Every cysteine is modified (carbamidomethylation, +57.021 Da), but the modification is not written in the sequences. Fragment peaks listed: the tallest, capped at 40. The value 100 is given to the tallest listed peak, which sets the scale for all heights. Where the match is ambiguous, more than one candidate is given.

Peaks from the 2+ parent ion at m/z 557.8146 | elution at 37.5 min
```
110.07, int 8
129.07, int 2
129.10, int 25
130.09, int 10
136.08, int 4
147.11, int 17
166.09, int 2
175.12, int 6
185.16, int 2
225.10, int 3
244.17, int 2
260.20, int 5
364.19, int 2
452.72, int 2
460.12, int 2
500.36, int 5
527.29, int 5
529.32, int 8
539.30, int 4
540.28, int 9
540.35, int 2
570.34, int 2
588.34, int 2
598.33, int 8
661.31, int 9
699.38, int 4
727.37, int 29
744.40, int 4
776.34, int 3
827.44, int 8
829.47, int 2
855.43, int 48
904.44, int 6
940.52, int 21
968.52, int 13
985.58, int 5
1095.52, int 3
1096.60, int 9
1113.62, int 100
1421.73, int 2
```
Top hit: ERLQAEQIK
ID confidence: 0.99
Modified residues: none
Mass error: +0.4 ppm
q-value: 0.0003
Measured neutral mass: 1113.615 Da
Order taken from the database: L3-Q4
Peak annotations:
```
110.07, int 8 <?>
129.07, int 2 <?>
129.10, int 25 <y1-H2O>
130.09, int 10 <y1-NH3>
136.08, int 4 <?>
147.11, int 17 <y1>
166.09, int 2 <?>
175.12, int 6 <?>
185.16, int 2 <?>
225.10, int 3 <?>
244.17, int 2 <?>
260.20, int 5 <y2>
364.19, int 2 <b6++>
452.72, int 2 <?>
460.12, int 2 <?>
500.36, int 5 <?>
527.29, int 5 <b4>
529.32, int 8 <?>
539.30, int 4 <?>
540.28, int 9 <?>
540.35, int 2 <?>
570.34, int 2 <a5>
588.34, int 2 <y5>
598.33, int 8 <b5>
661.31, int 9 <?>
699.38, int 4 <a6>
727.37, int 29 <b6>
744.40, int 4 <?>
776.34, int 3 <?>
827.44, int 8 <a7>
829.47, int 2 <y7>
855.43, int 48 <b7>
904.44, int 6 <?>
940.52, int 21 <a8>
968.52, int 13 <b8>
985.58, int 5 <y8>
1095.52, int 3 <?>
1096.60, int 9 <?>
1113.62, int 100 <?>
1421.73, int 2 <?>
```

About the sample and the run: Protease used: trypsin. Instrument: Orbitrap Exploris 480.